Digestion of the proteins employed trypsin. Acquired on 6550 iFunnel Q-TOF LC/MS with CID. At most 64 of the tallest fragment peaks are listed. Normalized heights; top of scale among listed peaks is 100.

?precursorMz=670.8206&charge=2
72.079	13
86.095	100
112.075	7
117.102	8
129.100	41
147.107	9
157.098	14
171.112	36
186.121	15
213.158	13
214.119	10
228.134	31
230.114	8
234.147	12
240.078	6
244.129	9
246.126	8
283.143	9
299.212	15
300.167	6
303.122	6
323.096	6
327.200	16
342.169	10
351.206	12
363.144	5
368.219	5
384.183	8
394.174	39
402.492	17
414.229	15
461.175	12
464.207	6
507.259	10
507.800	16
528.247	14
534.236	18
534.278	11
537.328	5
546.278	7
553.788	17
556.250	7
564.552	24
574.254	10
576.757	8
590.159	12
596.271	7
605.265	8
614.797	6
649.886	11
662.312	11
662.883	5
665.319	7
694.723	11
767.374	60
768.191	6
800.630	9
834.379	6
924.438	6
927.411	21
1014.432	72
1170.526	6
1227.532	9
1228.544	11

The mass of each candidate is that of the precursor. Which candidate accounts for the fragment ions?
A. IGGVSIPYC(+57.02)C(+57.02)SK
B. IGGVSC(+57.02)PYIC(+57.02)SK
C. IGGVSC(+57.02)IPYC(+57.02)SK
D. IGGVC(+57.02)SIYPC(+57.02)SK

The answer is IGGVSC(+57.02)PYIC(+57.02)SK, option B.

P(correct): 99%
Ion assignments:
- 72.079: immonium V
- 86.095: immonium L/I
- 157.098: internal-GV
- 171.112: b2
- 214.119: internal-GGV
- 228.134: b3
- 234.147: y2
- 244.129: internal-GVS
- 327.200: b4
- 394.174: y3
- 414.229: b5
- 464.207: y7²⁺
- 507.259: y4
- 534.236: internal-C(+57.02)PYI
- 556.250: b6-H2O
- 576.757: y10-H2O²⁺
- 605.265: y11-H2O²⁺
- 662.312: p-NH3²⁺
- 767.374: y6
- 834.379: b8
- 927.411: y7
- 1014.432: y8
- 1170.526: y10
- 1227.532: y11
- 1228.544: y11 iso1